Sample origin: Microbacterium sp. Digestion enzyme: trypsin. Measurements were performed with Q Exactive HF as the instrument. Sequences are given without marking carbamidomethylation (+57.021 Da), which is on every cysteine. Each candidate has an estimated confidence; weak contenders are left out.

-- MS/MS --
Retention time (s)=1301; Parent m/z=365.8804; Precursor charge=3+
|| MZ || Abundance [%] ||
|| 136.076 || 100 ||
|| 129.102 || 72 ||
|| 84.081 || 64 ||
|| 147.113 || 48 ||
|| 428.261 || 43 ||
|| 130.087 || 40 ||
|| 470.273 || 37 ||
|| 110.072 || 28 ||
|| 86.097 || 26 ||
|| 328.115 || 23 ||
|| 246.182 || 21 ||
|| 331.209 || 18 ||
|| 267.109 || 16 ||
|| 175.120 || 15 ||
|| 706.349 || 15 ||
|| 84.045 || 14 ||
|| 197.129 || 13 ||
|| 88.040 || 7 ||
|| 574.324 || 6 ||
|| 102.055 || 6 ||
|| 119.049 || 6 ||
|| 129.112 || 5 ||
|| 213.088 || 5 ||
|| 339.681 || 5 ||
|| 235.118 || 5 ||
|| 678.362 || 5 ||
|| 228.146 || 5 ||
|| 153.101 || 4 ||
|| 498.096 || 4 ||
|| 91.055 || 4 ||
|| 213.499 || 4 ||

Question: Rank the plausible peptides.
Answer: ARIEPTPGVR
Probability: 99%
Other possibilities: -

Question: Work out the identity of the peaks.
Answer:
84.045,imm. E-H2O
86.097,imm. L/I
102.055,imm. E
175.120,y1+
228.146,b2+
331.209,y3+
428.261,y4+
470.273,b4+

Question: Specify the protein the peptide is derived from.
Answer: phosphoserine phosphatase (RSA3_12840, A0A147F634, Microbacterium testaceum), residues 72 to 81 (other genes whose proteins hold it: 2).

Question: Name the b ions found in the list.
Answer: b2 and b4.